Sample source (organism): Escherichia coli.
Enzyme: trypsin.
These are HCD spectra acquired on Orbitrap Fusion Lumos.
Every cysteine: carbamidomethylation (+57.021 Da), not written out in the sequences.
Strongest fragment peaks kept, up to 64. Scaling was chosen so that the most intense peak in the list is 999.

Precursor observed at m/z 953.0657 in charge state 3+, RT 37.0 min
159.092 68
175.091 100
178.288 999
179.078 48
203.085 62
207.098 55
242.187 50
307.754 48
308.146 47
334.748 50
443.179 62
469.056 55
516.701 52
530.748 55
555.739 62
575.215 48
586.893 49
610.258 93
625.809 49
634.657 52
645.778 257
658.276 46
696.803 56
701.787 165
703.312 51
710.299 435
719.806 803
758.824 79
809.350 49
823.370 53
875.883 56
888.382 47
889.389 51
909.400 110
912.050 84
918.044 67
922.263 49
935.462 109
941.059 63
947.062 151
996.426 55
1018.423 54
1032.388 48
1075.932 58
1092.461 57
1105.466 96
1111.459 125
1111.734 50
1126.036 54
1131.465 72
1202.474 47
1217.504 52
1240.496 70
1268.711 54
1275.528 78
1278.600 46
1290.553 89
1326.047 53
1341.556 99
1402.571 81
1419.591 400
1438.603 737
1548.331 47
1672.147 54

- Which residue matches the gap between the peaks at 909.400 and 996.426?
  The difference is 87.026, which corresponds to serine (S), residue mass 87.032.

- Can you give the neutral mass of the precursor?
  Mass (neutral) 2856.175 Da, computed as (m/z − 1.00728) × 3.

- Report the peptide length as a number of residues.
  Number of residues: 25.

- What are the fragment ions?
  y_2+ = 207.098, y_3+ = 308.146, y_8+ = 909.400, y_9+ = 996.426, y_10+ = 1111.459, y_11+ = 1240.496, y_12+ = 1341.556, y_13+ = 1438.603, y_13++ = 719.806, b_2+ = 203.085, b_5+ = 575.215, b_6+ = 703.312, b_7+ = 889.389, b_9+ = 1105.466, b_10++ = 610.258, b_11+ = 1290.553, b_11++ = 645.778, b_12+ = 1419.591, b_12++ = 710.299, b_13++ = 758.824, b_14++ = 809.350, b_18++ = 1018.423, b_19++ = 1075.932, b_22++ = 1275.528, b_23++ = 1326.047, b_10-NH3+ = 1202.474, b_12-NH3+ = 1402.571, b_12-NH3++ = 701.787, a_2+ = 175.091, precursor-H2O+++ = 947.062, int(PTED) = 443.179, W immonium = 159.092

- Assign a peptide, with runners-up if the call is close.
  - MAEENKWTDNAEPTEDSSDYHVTTS [high, 99%]

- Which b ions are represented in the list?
  b2, b5, b6, b7, b9, b10, b11, b12, b13, b14, b18, b19, b22 and b23.

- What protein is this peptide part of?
  Translation initiation factor IF-2 (infB, P0A706), residues 209 to 233.

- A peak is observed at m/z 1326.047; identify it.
  The peak at m/z 1326.047 is b_23++: the first 23 residues (MAEENKWTDNAEPTEDSSDYHVT), charge 2+.

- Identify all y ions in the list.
  y2, y3, y8, y9, y10, y11, y12 and y13.